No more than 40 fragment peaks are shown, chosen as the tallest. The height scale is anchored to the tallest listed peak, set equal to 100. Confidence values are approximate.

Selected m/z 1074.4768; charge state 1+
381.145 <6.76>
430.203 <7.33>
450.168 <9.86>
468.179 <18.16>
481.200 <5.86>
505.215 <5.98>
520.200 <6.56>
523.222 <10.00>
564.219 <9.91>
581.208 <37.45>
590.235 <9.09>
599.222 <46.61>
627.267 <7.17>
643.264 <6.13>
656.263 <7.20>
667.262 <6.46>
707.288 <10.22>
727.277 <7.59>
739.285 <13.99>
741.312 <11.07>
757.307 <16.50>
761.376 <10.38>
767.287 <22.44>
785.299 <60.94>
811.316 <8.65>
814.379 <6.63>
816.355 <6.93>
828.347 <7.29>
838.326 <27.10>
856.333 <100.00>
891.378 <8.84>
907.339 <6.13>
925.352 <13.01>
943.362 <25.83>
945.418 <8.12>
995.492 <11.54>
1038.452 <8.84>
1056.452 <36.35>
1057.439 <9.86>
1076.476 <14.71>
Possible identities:
1) EHNSMWASL, highly likely
Modifications: none
Monoisotopic mass: 1073.4600 Da
Mass error: +8.8 ppm
Matched intensity: 68%
Backbone bonds with an ion: 7 of 8
Protein: Inverted formin-2 (INF2, Q27J81)
Location: 579-587
Assignments:
  381.145 b3
  450.168 b4-H2O
  468.179 b4
  581.208 b5-H2O
  599.222 b5
  757.307 a6
  767.287 b6-H2O
  785.299 b6
  828.347 a7
  838.326 b7-H2O
  856.333 b7
  925.352 b8-H2O
  943.362 b8
  945.418 y8
  1056.452 precursor-H2O
  1057.439 precursor-NH3

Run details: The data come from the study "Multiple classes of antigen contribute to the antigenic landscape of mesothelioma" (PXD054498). The sample is from Homo sapiens. Experimental condition: material: pleural effusion cells; clinical group: epithelioid malignant pleural mesothelioma; extract: HLA class I peptides (W6/32 immunoprecipitation). Digestion protocol: none (no protease). The instrument in this experiment was Bruker Daltonics timsTOF series.